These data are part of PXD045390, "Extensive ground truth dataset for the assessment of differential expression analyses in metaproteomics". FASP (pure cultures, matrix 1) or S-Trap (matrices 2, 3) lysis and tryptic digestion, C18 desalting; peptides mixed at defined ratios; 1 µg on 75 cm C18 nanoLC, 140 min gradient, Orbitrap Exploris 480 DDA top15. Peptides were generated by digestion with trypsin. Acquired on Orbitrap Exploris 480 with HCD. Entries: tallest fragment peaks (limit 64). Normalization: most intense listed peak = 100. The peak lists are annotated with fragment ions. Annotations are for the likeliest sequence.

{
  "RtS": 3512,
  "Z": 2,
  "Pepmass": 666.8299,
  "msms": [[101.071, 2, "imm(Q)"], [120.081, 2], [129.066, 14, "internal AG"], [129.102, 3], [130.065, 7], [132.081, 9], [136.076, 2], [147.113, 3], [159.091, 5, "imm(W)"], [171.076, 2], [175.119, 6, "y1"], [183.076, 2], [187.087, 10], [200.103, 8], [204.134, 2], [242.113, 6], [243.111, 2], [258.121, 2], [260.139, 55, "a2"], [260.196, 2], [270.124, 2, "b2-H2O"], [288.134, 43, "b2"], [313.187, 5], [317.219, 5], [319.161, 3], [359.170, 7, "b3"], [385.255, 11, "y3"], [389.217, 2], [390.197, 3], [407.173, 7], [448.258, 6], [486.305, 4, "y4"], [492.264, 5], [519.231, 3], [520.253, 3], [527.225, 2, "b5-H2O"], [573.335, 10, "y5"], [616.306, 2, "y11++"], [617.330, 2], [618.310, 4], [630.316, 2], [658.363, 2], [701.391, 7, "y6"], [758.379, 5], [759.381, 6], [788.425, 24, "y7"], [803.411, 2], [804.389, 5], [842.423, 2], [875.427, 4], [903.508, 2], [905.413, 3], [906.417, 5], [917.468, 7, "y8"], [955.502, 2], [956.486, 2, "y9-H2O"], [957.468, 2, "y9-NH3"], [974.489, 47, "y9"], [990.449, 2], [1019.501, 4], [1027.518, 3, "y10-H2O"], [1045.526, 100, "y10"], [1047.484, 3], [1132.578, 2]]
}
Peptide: TWAGESQSTPLR
ID confidence: secure
Runners-up: nothing close
Mods: none | Molecular formula: C57H89N17O20 | Monoisotopic mass: 1331.6470 Da | Backbone bonds with an ion: 10 of 11